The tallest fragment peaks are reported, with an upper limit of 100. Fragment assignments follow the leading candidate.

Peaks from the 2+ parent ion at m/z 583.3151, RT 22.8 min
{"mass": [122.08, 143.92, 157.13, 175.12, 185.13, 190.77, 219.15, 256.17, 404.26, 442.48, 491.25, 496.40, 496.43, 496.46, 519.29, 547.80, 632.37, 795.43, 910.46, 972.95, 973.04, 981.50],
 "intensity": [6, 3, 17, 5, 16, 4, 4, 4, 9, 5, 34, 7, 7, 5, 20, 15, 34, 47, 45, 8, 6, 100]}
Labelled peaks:
175.12: y1
404.26: y3
519.29: y4
632.37: y5
795.43: y6
910.46: y7
981.50: y8
491.25: y8^2
547.80: y9^2
185.13: b2
256.17: b3
157.13: a2
Likeliest peptide: ALADYLDTKR
Confidence in the match: high
Precursor mass error: +1.5 ppm; Explained intensity: 86%; Backbone bonds with an ion: 8 of 9; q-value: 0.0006; Protein's organism: Spironucleus salmonicida; Order not fixed by the main ion series: T8-K9

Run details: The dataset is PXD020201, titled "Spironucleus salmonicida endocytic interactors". The sample was sourced from Spironucleus salmonicida. Sample details: extract: native anti-HA co-immunoprecipitation eluate. The proteins had been digested by trypsin. The mass spectrometer used for acquisition was Orbitrap Fusion Lumos.